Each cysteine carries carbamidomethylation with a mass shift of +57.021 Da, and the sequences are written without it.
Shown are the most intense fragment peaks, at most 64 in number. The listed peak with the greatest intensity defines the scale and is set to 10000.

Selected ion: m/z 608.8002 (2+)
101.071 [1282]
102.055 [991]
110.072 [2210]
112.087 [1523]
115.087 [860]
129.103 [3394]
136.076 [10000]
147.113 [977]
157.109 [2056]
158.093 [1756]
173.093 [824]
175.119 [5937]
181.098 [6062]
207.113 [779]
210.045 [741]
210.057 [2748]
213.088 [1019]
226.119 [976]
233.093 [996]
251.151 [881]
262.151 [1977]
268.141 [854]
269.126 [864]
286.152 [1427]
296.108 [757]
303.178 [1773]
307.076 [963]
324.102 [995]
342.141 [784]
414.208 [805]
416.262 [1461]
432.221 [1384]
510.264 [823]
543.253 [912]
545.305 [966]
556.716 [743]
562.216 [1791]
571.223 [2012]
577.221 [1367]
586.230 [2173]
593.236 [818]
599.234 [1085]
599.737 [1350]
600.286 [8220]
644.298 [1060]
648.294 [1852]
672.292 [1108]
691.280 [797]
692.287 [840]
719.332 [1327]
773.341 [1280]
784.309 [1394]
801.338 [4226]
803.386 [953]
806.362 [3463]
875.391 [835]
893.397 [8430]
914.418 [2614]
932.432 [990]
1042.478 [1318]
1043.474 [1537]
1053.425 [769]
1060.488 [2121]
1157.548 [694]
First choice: RQEEEELQR (firm)
Mods: none | Molecular formula: C48H81N17O20 | Calculated monoisotopic mass: 1215.5844 Da | Matched intensity: 40% | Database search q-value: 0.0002 | Protein match: Ankyrin repeat domain-containing protein 13D-like (LOC116297790, A0A6P8IB23) | Measured neutral mass: 1215.586 Da | Residues whose order the peaks leave open: none
Annotated peaks: 101.071 Imm-Q, 102.055 Imm-E, 112.087 Imm-R-NH3, 157.109 y1-H2O, 158.093 y1-NH3, 175.119 y1, 268.141 b2-NH3, 286.152 y2-NH3, 303.178 y2, 414.208 b3, 416.262 y3, 543.253 b4, 545.305 y4, 600.286 prec-NH3²⁺, 644.298 a5, 672.292 b5, 773.341 a6, 784.309 b6-NH3, 801.338 b6, 803.386 y6, 914.418 b7, 932.432 y7, 1042.478 b8, 1043.474 y8-NH3, 1060.488 y8

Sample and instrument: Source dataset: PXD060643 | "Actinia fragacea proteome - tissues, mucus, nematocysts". Derived from Actinia fragacea. Recorded for this sample: extract: SDT buffer protein extract, trypsin digest. Enzymatic digestion was performed using trypsin. Instrument used: Q Exactive HF. Fragmentation used: HCD.